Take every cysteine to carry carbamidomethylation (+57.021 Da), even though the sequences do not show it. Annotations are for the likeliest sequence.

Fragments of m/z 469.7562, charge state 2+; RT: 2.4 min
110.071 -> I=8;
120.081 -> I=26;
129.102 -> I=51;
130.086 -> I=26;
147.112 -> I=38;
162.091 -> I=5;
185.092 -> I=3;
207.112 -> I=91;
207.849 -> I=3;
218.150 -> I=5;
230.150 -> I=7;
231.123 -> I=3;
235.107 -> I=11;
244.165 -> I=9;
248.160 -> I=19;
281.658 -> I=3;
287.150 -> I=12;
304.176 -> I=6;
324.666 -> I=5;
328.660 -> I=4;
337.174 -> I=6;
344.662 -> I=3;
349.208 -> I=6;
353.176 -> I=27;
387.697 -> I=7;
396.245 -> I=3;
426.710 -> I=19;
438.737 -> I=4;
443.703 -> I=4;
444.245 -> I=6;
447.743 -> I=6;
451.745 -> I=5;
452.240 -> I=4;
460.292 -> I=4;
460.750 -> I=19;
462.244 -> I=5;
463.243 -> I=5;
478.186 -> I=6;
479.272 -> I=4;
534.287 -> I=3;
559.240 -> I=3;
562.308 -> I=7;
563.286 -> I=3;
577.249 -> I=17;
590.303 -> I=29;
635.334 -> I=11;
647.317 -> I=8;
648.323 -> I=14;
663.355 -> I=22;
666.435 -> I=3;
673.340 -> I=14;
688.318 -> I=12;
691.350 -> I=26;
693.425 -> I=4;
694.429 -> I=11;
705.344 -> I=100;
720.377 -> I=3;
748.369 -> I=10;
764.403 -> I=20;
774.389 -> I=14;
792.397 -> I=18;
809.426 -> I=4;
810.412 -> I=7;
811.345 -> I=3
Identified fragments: [(147.11, "y1 +K"), (248.16, "y2 +T"), (349.21, "y3 +T"), (534.29, "y5 +GQ"), (635.33, "y6 +T"), (304.18, "b2 +FR"), (462.24, "b4 +TG"), (590.30, "b5 +Q"), (691.35, "b6 +T"), (792.40, "b7 +T"), (129.10, "y1-H2O"), (130.09, "y1-NH3"), (230.15, "y2-H2O"), (287.15, "b2-NH3"), (673.34, "b6-H2O"), (337.17, "b6-H2O^2"), (774.39, "b7-H2O"), (387.70, "b7-H2O^2"), (562.31, "a5"), (663.36, "a6"), (764.40, "a7"), (460.75, "parent-H2O^2"), (120.08, "immonium F")]
First choice: FRTGQTTK (0.99)
Chemical formula: C40H67N13O13 | Mass error: -0.3 ppm | Bond coverage: 6 of 7 | Taxon: Homo sapiens | Measured neutral mass: 937.498 Da

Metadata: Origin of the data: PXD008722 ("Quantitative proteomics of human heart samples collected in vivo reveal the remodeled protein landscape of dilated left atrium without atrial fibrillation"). Sample origin: Homo sapiens. The sample: material: right atrium biopsy; clinical group: mitral valve regurgitation; fraction: 3. Proteins were cut into peptides with trypsin. Setup: Q Exactive, HCD.